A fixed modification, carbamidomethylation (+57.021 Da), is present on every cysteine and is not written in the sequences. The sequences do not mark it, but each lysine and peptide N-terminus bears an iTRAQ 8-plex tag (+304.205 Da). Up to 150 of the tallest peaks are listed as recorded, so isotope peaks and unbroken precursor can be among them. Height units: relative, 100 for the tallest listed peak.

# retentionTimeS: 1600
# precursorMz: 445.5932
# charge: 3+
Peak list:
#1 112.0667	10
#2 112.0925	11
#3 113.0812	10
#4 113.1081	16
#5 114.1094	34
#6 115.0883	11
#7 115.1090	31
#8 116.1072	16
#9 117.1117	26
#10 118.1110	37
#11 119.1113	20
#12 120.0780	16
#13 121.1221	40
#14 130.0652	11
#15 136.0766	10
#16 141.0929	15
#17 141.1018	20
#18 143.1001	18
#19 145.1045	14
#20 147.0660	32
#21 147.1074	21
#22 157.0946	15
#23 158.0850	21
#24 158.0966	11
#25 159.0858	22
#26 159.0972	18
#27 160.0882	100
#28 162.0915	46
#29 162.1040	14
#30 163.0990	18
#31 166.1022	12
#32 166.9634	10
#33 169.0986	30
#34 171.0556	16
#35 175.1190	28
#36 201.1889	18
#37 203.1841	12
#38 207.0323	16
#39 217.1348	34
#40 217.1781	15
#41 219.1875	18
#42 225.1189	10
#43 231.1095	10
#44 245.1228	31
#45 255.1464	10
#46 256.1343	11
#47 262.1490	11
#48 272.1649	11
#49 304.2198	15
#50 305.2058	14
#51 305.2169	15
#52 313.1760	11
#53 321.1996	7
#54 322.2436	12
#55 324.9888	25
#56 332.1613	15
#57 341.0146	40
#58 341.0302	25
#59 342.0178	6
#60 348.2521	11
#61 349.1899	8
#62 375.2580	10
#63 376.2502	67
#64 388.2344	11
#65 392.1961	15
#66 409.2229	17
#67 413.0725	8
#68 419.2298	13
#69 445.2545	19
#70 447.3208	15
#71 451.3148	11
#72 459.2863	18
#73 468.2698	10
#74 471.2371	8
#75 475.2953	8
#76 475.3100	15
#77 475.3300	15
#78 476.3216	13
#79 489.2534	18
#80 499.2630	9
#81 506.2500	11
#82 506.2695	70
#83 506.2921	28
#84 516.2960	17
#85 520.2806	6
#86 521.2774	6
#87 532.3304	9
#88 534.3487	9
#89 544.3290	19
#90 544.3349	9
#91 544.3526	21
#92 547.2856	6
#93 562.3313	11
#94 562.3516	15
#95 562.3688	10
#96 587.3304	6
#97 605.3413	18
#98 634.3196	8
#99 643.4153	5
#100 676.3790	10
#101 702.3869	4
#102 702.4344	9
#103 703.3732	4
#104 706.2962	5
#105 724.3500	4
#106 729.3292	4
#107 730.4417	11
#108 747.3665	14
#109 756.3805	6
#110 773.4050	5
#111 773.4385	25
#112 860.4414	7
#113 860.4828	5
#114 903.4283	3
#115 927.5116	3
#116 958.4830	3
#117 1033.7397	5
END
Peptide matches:
1. AVSPAVPFSR, 99%
Share of listed intensity explained: 31%
Organism: Mus musculus
Neutral mass: 1333.758 Da
Identified fragments:
506.2695,y4
376.2502,b1
121.1221,reporter
118.1110,reporter
114.1094,reporter
115.1090,reporter
245.1228,y2-NH3
175.1190,y1
117.1117,reporter
773.4385,y7
119.1113,reporter
605.3413,y5
409.2229,y3
116.1072,reporter
113.1081,reporter
392.1961,y3-NH3
447.3208,a2
332.1613,internal-PFS
562.3516,b3
730.4417,b5
262.1490,y2
348.2521,a1
676.3790,y6
544.3349,b3-H2O
587.3304,y5-H2O

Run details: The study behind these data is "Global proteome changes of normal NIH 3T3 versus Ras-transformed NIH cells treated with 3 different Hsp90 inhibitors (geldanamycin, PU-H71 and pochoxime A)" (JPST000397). Sample from Mus musculus. Recorded for this sample: material: cultured fibroblast cells; time: 24 h treatment; medium: DMEM with 10% fetal bovine serum; mixed in run: normal NIH-3T3 and Ras-transformed NIH-3T3 cells treated with vehicle (DMSO), geldanamycin, PU-H71 or pochoxime A. The proteins underwent trypsin digestion. Acquisition instrument: TripleTOF 5600.